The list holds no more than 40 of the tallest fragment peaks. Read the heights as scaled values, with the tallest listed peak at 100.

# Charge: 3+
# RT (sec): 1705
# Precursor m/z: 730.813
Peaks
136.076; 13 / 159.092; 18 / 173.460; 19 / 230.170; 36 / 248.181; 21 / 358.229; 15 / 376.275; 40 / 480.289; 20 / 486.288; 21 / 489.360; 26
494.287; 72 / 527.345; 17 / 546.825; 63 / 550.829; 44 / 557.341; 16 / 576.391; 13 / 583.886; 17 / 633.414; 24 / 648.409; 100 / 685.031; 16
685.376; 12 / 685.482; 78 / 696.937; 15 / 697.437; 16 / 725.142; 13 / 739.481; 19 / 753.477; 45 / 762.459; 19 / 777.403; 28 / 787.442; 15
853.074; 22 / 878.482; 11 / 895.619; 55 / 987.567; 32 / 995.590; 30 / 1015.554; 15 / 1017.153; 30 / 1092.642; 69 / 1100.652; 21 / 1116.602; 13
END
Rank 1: (+229.16)-QQPIK(+229.16)LEPLPVLK(+229.16)
How sure: near certain
Could also be: none
Backbone bonds with an ion: 9 of 12
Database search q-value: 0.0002
Taxon: Homo sapiens
Observed mass: 2189.417 Da
Assignments: 230.170 tag ion, 358.229 b1, 376.275 y1, 486.288 b2, 489.360 y2, 527.345 b5++, 583.886 b6++, 648.409 b7++, 685.482 y4, 696.937 b8++, 697.437 b8++ isotope, 725.142 precursor-NH3+++, 753.477 b9++, 853.074 y11++, 895.619 y6
Probable second peptide in the scan: (+229.16)-EEVVTVETWQEGSLK(+229.16) (3+), giving 576.391 y3, 633.414 y4, 762.459 y5, 787.442 b5, 1015.554 b7, 1116.602 b8

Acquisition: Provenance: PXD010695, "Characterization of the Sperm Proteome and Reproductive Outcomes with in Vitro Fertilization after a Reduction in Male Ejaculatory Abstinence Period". Organism of origin: Homo sapiens. The sample: material: sperm from semen; clinical group: normal. Digestion was done with trypsin. Fragmentation: HCD; instrument: Orbitrap Fusion.